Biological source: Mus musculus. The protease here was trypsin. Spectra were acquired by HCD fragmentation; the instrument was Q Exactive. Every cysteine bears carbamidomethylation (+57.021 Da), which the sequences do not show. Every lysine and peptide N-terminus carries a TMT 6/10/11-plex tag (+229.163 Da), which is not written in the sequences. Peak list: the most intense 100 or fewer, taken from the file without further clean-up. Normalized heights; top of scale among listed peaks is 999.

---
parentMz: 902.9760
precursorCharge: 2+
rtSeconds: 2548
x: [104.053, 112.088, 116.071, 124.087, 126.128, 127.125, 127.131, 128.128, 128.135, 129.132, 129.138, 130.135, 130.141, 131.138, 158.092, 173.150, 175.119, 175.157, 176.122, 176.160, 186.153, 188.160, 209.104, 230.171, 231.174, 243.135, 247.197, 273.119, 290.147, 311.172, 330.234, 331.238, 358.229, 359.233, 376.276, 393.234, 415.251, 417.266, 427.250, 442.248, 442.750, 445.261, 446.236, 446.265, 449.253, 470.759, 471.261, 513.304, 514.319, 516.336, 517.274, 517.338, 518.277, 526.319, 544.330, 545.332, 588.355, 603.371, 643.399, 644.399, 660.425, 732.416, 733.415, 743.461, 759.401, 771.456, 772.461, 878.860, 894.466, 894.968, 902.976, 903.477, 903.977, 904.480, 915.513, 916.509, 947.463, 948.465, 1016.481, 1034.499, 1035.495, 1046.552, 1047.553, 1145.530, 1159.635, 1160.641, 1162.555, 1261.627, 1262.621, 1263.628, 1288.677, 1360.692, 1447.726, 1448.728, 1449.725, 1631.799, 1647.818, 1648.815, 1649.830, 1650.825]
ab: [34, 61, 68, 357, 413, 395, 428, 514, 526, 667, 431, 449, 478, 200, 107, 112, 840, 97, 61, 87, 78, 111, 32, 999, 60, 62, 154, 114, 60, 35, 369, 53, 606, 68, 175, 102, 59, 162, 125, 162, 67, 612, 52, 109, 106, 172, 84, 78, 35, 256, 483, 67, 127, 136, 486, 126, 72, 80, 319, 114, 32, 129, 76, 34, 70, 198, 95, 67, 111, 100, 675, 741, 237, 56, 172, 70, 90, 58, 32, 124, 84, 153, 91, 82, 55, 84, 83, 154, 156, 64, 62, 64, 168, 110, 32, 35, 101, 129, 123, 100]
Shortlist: {"QSVVQSGMLEAGVDR": 0.99}
PTMs: only the fixed ones
Formula: C72[13C]4H130N21[15N]O26S
Calculated monoisotopic mass: 1803.9352 Da
Cleavages seen: 13 of 14
Source protein: Biorientation of chromosomes in cell division protein 1 (Bod1, Q5SQY2)
Residues: 105-119
Protein's organism: Mus musculus
Measured neutral mass: 1803.937 Da
Stretches of unproven order: G12-V13
Annotation:
175.119 → y1
290.147 → y2
446.236 → y4
517.274 → y5
759.401 → y7
947.463 → y9
1034.499 → y10
1162.555 → y11
1261.627 → y12
1360.692 → y13
1447.726 → y14
358.229 → b1
445.261 → b2
544.330 → b3
643.399 → b4
771.456 → b5
915.513 → b7
1046.552 → b8
1159.635 → b9
1288.677 → b10
158.092 → y1-NH3
273.119 → y2-NH3
1016.481 → y10-H2O
1145.530 → y11-NH3
427.250 → b2-H2O
526.319 → b3-H2O
330.234 → a1
417.266 → a2
516.336 → a3
743.461 → a5
894.466 → p-NH3(2+)
902.976 → p(2+)
243.135 → int(LE)
104.053 → imm M
112.088 → imm R-NH3
230.171 → tag ion
126.128 → reporter ion
127.125 → reporter ion
127.131 → reporter ion
128.128 → reporter ion
128.135 → reporter ion
129.132 → reporter ion
129.138 → reporter ion
130.135 → reporter ion
130.141 → reporter ion
131.138 → reporter ion
176.122 → y1 M+1
231.174 → tag ion M+1
331.238 → a1 M+1
359.233 → b1 M+1
446.265 → b2 M+1
517.338 → a3 M+1
518.277 → y5 M+1
545.332 → b3 M+1
644.399 → b4 M+1
772.461 → b5 M+1
894.968 → p-NH3(2+) M+1
903.477 → p(2+) M+1
903.977 → p(2+) M+2
904.480 → p(2+) M+3
916.509 → b7 M+1
948.465 → y9 M+1
1035.495 → y10 M+1
1047.553 → b8 M+1
1262.621 → y12 M+1
1263.628 → y12 M+2
1448.728 → y14 M+1
1449.725 → y14 M+2